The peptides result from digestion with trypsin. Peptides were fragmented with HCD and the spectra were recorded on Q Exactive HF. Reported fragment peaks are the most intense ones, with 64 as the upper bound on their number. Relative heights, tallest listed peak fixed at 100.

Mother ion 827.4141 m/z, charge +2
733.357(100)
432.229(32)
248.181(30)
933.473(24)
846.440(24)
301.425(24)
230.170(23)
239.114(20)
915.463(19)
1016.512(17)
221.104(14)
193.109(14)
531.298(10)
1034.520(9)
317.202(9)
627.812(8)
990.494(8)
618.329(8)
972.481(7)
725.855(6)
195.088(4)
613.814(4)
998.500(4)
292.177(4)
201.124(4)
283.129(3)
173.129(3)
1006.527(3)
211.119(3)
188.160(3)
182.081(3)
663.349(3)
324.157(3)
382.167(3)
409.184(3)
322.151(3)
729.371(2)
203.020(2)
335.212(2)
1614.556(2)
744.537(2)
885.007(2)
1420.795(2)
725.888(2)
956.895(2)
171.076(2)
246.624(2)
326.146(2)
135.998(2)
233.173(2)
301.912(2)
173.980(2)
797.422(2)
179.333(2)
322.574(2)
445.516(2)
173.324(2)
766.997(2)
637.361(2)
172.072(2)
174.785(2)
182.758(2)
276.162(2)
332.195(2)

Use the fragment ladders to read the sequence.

The 2+ precursor at m/z 827.4141 corresponds to a neutral mass of 1652.814 Da.

b series, reading in from the N-terminus, initial value a proton (1.007):
b1 317.202: +316.195 = S with the terminal +229.16
b2 432.229: +115.027 = D
b3 531.298: +99.069 = V
b4 618.329: +87.031 = S
b5 733.357: +115.028 = D
b6 846.440: +113.083 = L/I
b7 933.473: +87.033 = S
b8 1034.520: +101.047 = T
From the final b ion to the whole peptide (MH+ minus water): 601.29 = a gap of unknown composition

These singly charged ions give only part of the sequence: [TMT6plex]-SDVSDLST[gap 601.29]. Each L may be isoleucine.

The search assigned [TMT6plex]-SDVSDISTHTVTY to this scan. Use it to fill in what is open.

601.29: HTVTY, 601.286 by calculation
Its calculated mass is 1652.810 Da, and the precursor gives 1652.814.

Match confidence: 99%
Marked peaks: 173.13 internal IS-CO, 182.08 y(1), 201.12 internal IS, 211.12 internal TH-CO, 221.10 internal TH-H2O, 230.17 whole tag, 239.11 internal TH, 283.13 y(2), 317.20 b(1), 326.15 internal STH, 432.23 b(2), 531.30 b(3), 618.33 b(4), 627.81 b(10)-H2O++, 733.36 b(5), 846.44 b(6), 915.46 b(7)-H2O, 933.47 b(7), 1006.53 a(8), 1016.51 b(8)-H2O, 1034.52 b(8)